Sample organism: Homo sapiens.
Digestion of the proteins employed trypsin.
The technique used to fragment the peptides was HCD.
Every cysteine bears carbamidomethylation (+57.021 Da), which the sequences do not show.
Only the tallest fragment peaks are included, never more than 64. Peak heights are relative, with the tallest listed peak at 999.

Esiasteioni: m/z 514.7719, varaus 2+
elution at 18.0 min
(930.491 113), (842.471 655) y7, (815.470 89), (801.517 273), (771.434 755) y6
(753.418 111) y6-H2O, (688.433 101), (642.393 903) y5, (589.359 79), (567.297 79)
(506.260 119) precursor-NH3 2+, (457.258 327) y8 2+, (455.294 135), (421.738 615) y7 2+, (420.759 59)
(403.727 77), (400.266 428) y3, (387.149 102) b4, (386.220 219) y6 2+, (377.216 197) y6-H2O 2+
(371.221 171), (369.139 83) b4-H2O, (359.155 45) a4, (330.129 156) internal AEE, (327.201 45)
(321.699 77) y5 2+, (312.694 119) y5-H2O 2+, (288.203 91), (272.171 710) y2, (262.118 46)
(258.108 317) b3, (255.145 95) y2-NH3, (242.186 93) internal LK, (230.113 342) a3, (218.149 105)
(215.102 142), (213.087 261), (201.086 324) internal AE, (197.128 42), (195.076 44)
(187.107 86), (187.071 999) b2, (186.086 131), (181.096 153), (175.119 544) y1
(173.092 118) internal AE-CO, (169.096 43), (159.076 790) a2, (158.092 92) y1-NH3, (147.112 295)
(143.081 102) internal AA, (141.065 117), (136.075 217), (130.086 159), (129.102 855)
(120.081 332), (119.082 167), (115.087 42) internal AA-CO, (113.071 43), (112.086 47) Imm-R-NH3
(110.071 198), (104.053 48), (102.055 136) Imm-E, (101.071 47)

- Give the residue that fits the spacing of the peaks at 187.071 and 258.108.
  Gap of 71.037 observed, consistent with residue mass 71.037 for alanine (A).

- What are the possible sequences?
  {"N[Deamidated]AAEELKPR": 0.99}